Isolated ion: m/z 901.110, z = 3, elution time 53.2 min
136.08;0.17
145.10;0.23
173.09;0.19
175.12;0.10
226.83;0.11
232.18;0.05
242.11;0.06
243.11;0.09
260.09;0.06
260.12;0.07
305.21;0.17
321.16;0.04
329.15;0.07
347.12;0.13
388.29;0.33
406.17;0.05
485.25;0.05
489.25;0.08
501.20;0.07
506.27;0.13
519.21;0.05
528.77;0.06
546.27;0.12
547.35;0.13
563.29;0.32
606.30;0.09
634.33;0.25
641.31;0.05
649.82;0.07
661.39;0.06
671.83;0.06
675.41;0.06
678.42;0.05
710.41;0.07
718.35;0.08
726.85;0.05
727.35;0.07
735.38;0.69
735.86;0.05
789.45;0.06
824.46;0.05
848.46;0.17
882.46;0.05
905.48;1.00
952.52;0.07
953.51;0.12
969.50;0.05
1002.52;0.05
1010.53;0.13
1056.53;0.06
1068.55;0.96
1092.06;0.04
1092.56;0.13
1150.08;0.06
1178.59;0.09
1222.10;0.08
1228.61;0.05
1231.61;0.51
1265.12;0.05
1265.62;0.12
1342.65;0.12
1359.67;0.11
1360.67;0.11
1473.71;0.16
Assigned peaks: [(175.12, "y1 +R"), (506.27, "y4 +PAY"), (563.29, "y5 +G"), (634.33, "y6 +A"), (735.38, "y7 +T"), (848.46, "y8 +I"), (905.48, "y9 +G"), (1068.55, "y10 +Y"), (1231.61, "y11 +Y"), (1359.67, "y12 +Q"), (1473.71, "y13 +N"), (953.51, "y14++ +K[+304.2071]"), (1010.53, "y15++ +N"), (1092.06, "y16++ +Y"), (1265.12, "y20++"), (173.09, "b2 +TA"), (260.12, "b3 +S"), (519.21, "b6 +SGD"), (1228.61, "b9 +YNK[+304.2071]"), (1342.65, "b10 +N"), (671.83, "b10++"), (735.86, "b11++ +Q"), (321.16, "y2-NH3"), (489.25, "y4-NH3"), (546.27, "y5-NH3"), (718.35, "y7-NH3"), (242.11, "b3-H2O"), (329.15, "b4-H2O"), (501.20, "b6-H2O"), (606.30, "b9-NH3++"), (726.85, "b11-H2O++"), (727.35, "b11-NH3++"), (145.10, "a2"), (243.11, "internal NQ"), (260.09, "internal SGD"), (347.12, "internal SSGD"), (406.17, "internal NQY"), (547.35, "internal NK[+304.2071]"), (661.39, "internal NK[+304.2071]N"), (675.41, "internal K[+304.2071]NQ"), (710.41, "internal YNK[+304.2071]"), (789.45, "internal NK[+304.2071]NQ"), (824.46, "internal YNK[+304.2071]N"), (136.08, "Imm-Y"), (305.21, "whole tag"), (1265.62, "y20++ isotope"), (1360.67, "y12 isotope")]
Proposed peptides:
  TASSGDYNK[+304.2071]NQYYGITAGPAYR (confidence 0.99)
Mods: a TMTpro tag on K9; Chemical formula: C113[13C]7H178N30[15N]2O39; Calculated mass: 2700.3104 Da; Matched intensity: 85%; Bonds covered: 16 of 21; Residues whose order the peaks leave open: T1-A2, S4-D6, P19-Y21

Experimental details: Digest: trypsin. Analysis was carried out on Orbitrap Fusion Lumos.